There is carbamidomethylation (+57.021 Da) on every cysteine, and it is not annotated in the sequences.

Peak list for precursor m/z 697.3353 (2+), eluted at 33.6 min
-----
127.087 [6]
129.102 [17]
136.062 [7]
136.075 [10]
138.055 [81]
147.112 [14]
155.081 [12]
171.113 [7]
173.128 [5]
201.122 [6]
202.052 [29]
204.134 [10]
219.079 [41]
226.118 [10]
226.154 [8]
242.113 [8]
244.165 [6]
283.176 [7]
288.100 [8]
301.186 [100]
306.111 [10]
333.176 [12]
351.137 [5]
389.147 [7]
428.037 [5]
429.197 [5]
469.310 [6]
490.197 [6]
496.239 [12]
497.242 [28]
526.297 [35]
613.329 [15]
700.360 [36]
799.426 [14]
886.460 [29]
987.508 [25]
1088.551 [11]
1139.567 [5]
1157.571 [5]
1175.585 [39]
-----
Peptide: AM(+15.99)STTSVSSPQPGK
Confidence: near certain, 99%
Could also be: nothing close
Error: +0.4 ppm | Matched intensity: 65% | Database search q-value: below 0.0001 | Protein match: Drebrin-like protein (DBNL, A0A1D5QI72) | Taxon: Macaca mulatta | Precursor neutral mass: 1392.656 Da
What each peak is: 301.186: y3+; 219.079: b2+; 1175.585: y12+; 700.360: y7+; 526.297: y5+; 886.460: y9+; 987.508: y10+; 129.102: y1-H2O+; 613.329: y6+; 147.112: y1+; 799.426: y8+; 155.081: b2-CH4SO+; 1088.551: y11+; 226.118: int(PQ); 204.134: y2+; 306.111: b3+; 242.113: b3-CH4SO+; 288.100: b3-H2O+; 283.176: y3-H2O+; 389.147: b4-H2O+; 490.197: b5-H2O+; 1157.571: y12-H2O+

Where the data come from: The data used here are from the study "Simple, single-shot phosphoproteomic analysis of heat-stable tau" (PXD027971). Species in the dataset: Macaca mulatta and Rattus norvegicus. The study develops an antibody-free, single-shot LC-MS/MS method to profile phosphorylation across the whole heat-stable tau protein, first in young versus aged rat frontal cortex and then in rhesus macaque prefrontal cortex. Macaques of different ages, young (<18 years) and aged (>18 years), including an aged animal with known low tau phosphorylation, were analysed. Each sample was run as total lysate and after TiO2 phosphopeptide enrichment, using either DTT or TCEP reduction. For digestion, trypsin was used. For these measurements the instrument was Q Exactive.